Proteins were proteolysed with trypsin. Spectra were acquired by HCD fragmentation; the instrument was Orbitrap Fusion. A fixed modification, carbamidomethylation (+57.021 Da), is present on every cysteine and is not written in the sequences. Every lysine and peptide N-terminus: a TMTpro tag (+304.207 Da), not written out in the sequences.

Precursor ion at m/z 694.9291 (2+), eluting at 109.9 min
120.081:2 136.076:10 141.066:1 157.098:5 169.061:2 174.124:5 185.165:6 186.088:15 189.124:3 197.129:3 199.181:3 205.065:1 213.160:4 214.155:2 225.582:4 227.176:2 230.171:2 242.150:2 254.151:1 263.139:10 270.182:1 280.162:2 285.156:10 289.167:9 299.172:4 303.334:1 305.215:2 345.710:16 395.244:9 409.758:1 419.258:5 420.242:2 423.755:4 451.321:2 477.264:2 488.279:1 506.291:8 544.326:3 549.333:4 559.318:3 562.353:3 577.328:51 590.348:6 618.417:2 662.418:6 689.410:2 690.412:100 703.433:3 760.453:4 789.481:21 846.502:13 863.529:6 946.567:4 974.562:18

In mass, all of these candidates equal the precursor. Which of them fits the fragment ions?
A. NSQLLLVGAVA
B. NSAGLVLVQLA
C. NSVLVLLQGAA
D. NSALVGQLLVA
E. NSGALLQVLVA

(D)
b and y ions that find a matching peak: 3 for A, 4 for B, 2 for C, 8 for D and 3 for E.

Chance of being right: 0.99
Peak identities: b4+ 690.412, b3+ 577.328, b5+ 789.481, b7+ 974.562, internal GQ 186.088, b6+ 846.502, internal VGQ 285.156, b2+ 506.291, a4+ 662.418, internal LV-CO 185.165, internal VG 157.098, b1+ 419.258, internal GQL 299.172, a7+ 946.567, a3+ 549.333, internal LV 213.160, b3-H2O+ 559.318, y2+ 189.124, internal LL-CO 199.181, internal LL 227.176, internal QL-CO 214.155, whole tag 305.215, internal QL 242.150, b2-H2O+ 488.279, internal LVG 270.182